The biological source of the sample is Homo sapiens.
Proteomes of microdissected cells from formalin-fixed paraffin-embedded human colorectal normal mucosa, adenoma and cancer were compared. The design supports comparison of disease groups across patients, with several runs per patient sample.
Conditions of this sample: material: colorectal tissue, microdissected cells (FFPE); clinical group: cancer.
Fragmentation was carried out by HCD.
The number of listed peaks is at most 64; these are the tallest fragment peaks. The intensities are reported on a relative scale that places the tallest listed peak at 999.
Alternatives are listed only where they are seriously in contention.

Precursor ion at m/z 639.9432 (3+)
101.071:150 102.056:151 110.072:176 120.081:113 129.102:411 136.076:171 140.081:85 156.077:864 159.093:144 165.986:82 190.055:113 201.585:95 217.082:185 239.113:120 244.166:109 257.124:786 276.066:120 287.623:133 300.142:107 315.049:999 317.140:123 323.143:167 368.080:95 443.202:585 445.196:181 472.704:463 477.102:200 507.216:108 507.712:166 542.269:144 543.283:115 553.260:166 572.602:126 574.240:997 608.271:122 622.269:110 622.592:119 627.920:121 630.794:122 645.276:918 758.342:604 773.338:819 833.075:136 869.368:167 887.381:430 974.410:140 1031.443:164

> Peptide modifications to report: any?
Yes, the peptide bears carbamidomethylation on C2.

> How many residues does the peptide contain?
16 residues long.

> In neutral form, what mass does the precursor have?
Neutral mass: 1916.808 Da; formula: (m/z − 1.00728) × 3.

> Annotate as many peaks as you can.
mz,ion
156.077,y(1) +H
257.124,y(2) +T
443.202,y(3) +W
542.269,y(4) +V
758.342,y(6) +SE
974.410,y(8) +SE
317.140,b(2) +RC[+57.0215]
445.196,b(3) +Q
574.240,b(4) +E
287.623,b(4)^2+
645.276,b(5) +A
323.143,b(5)^2+
773.338,b(6) +Q
887.381,b(7) +N
472.704,b(8)^2+ +G
1031.443,b(9) +S
239.113,y(2)-18
869.368,b(7)-18
507.216,b(9)-18^2+
507.712,b(9)-17^2+
217.082,SE internal
101.071,imm(Q)
102.056,imm(E)
110.072,imm(H)
159.093,imm(W)

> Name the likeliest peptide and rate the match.
* RC[+57.0215]QEAQNGSESEVWTH 99%

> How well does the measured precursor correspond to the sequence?
Theoretical m/z = 639.9430, thus error = +0.3 ppm.

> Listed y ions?
y1, y2, y3, y4, y6 and y8.